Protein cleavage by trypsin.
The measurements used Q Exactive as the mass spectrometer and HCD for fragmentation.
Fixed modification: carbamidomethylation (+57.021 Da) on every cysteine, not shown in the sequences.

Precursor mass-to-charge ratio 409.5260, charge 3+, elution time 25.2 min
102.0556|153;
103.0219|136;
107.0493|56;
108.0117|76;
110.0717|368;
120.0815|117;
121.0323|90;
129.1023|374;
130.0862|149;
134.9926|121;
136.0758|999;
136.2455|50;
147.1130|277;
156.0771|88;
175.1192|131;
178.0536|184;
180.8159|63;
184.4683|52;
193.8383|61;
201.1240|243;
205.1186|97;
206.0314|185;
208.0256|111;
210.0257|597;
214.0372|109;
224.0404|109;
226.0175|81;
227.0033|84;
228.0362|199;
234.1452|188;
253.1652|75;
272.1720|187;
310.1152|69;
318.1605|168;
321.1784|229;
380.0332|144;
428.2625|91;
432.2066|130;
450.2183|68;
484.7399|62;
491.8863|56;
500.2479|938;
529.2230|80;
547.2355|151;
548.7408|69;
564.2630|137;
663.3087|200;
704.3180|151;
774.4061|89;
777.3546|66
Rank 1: LRDDYNESSK (99%)
PTMs: none; Chemical formula: C50H79N15O21; Error: -1.1 ppm; Bonds covered: 6 of 9; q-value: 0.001
Ions assigned: 147.1130: y1+, 234.1452: y2+, 321.1784: y3+, 450.2183: y4+, 564.2630: y5+, 500.2479: b4+, 663.3087: b5+, 777.3546: b6+, 129.1023: y1-H2O+, 130.0862: y1-NH3+, 432.2066: y4-H2O+, 547.2355: y5-NH3+, 253.1652: b2-NH3+, 102.0556: imm. E, 136.0758: imm. Y